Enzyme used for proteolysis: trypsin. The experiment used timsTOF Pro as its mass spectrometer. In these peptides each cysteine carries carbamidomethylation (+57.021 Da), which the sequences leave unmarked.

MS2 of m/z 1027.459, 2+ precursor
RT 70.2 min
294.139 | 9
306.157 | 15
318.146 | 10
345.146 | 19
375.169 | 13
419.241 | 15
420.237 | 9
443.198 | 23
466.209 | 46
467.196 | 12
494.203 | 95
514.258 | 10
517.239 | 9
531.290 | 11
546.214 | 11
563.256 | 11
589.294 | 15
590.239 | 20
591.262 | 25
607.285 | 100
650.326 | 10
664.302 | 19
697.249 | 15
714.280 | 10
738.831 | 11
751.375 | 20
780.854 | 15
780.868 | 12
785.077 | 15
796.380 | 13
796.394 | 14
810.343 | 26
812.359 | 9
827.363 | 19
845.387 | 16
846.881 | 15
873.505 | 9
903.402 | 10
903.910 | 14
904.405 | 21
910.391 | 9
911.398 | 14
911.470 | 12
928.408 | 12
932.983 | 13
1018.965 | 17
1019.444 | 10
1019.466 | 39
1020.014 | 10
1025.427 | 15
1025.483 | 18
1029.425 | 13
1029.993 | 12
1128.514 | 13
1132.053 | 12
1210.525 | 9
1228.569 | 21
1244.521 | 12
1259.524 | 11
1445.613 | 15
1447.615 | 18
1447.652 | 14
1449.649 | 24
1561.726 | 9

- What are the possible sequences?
  FTNMLGYTDSQFTELMR [0.99]

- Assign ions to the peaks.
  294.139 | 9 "?"
306.157 | 15 "y2"
318.146 | 10 "?"
345.146 | 19 "b3-H2O"
375.169 | 13 "?"
419.241 | 15 "y3"
420.237 | 9 "?"
443.198 | 23 "?"
466.209 | 46 "a4"
467.196 | 12 "?"
494.203 | 95 "b4"
514.258 | 10 "?"
517.239 | 9 "?"
531.290 | 11 "?"
546.214 | 11 "?"
563.256 | 11 "?"
589.294 | 15 "?"
590.239 | 20 "?"
591.262 | 25 "?"
607.285 | 100 "b5"
650.326 | 10 "?"
664.302 | 19 "b6"
697.249 | 15 "?"
714.280 | 10 "?"
738.831 | 11 "?"
751.375 | 20 "?"
780.854 | 15 "?"
780.868 | 12 "y13++"
785.077 | 15 "?"
796.380 | 13 "?"
796.394 | 14 "y6"
810.343 | 26 "b7-NH3"
812.359 | 9 "?"
827.363 | 19 "b7"
845.387 | 16 "?"
846.881 | 15 "?"
873.505 | 9 "?"
903.402 | 10 "y15++"
903.910 | 14 "y15++ isotope"
904.405 | 21 "y15++ 2nd isotope"
910.391 | 9 "b8-H2O"
911.398 | 14 "b8-NH3"
911.470 | 12 "?"
928.408 | 12 "b8"
932.983 | 13 "?"
1018.965 | 17 "prec-NH3++"
1019.444 | 10 "?"
1019.466 | 39 "prec-NH3++ isotope"
1020.014 | 10 "?"
1025.427 | 15 "b9-H2O"
1025.483 | 18 "?"
1029.425 | 13 "?"
1029.993 | 12 "?"
1128.514 | 13 "?"
1132.053 | 12 "?"
1210.525 | 9 "y10-NH3"
1228.569 | 21 "?"
1244.521 | 12 "?"
1259.524 | 11 "?"
1445.613 | 15 "?"
1447.615 | 18 "?"
1447.652 | 14 "y12"
1449.649 | 24 "?"
1561.726 | 9 "?"